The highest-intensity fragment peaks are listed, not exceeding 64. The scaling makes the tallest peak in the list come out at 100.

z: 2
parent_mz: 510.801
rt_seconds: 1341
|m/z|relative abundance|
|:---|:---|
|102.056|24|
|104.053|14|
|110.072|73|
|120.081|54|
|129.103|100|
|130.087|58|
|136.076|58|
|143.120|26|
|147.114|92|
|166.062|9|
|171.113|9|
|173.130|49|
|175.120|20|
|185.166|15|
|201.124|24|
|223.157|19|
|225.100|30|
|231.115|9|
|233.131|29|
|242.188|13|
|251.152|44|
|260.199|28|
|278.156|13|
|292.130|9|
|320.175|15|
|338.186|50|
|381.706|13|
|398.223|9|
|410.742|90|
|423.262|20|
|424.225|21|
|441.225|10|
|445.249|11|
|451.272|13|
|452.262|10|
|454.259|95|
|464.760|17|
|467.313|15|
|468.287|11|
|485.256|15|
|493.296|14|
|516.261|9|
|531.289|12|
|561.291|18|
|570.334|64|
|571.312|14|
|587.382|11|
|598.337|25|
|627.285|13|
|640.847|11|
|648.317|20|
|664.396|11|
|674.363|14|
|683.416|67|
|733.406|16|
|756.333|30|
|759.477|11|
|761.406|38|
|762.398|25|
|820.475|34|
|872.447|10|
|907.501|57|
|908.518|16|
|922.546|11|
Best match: ISHLFYLK
Estimated confidence: 0.99
Close rivals: none in contention
Modifications: none; Calculated mass: 1019.5804 Da; Explained intensity: 72%; Bond coverage: 7 of 7; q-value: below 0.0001; Protein match: biotin synthase (DEACI_0592, A0A8S0XAJ5)
Annotated peaks:
- y1, 147.114
- y2, 260.199
- y3, 423.262
- y4, 570.334
- y5, 683.416
- y6, 820.475
- y6++, 410.742
- y7, 907.501
- y7++, 454.259
- b2, 201.124
- b3, 338.186
- b4, 451.272
- b5, 598.337
- b6, 761.406
- y1-H2O, 129.103
- y1-NH3, 130.087
- y2-H2O, 242.188
- y7-H2O++, 445.249
- b3-H2O, 320.175
- a2, 173.130
- a6, 733.406
- internal-HL-CO, 223.157
- internal-SH, 225.100
- internal-HL, 251.152
- internal-HLF, 398.223
- internal-LFY, 424.225
- internal-SHLF, 485.256
- H immonium, 110.072
- F immonium, 120.081
- Y immonium, 136.076

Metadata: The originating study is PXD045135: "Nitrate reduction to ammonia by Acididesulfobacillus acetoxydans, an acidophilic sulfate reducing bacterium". Source species: Acididesulfobacillus acetoxydans. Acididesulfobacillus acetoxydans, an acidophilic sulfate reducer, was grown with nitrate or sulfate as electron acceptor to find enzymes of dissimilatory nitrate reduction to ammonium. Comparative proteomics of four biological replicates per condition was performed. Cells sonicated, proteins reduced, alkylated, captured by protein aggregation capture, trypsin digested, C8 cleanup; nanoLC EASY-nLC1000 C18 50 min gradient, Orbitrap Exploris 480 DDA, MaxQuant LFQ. Experimental condition: strain: DSM 29876; material: cells; medium: anoxic basal medium with glycerol and yeast extract; time: mid-exponential phase; treatment: nitrate as electron acceptor (20 mM nitrate). Protein digestion was performed with trypsin. Acquired on Orbitrap Exploris 480 with HCD.